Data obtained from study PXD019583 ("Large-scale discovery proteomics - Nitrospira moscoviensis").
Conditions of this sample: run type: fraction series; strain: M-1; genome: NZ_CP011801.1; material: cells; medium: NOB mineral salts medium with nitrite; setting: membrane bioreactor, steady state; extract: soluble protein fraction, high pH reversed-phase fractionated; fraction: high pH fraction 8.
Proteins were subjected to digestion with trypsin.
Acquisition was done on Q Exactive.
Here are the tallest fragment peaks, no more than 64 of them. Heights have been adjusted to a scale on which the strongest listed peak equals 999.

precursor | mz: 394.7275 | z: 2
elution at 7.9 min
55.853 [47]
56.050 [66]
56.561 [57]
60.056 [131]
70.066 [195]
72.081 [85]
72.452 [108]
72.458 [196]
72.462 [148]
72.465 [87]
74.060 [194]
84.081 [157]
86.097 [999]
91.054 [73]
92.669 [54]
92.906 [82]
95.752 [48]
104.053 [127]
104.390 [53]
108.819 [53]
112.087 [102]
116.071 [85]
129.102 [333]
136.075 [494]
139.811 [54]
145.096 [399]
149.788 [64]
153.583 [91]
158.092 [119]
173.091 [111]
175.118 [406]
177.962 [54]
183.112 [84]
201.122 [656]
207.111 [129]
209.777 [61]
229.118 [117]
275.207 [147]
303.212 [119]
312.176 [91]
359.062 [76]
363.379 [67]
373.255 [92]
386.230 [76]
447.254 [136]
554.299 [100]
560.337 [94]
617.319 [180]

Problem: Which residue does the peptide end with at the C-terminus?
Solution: Lysine, symbol K.

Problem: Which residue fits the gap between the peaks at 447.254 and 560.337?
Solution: The gap equals 113.083 and corresponds to leucine or isoleucine (L/I), which has a residue mass of 113.084.

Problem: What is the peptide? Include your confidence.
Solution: DLIGDKK [very likely]

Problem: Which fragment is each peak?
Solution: y2 (275.21) | y4 (447.25) | y5 (560.34) | b2 (229.12) | y1-H2O (129.10) | a2 (201.12) | immonium K-NH3 (84.08) | immonium L/I (86.10)

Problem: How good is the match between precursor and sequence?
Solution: The m/z calculates to 394.7293, so the error is -4.5 ppm.

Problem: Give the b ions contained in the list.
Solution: b2.

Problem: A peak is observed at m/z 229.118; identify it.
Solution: m/z 229.118 is identified as b2, representing the first 2 residues (DL), charge 1+.

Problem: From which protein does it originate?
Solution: Chromosomal replication initiator protein DnaA (dnaA, A0A0K2G696), residues 344 to 350.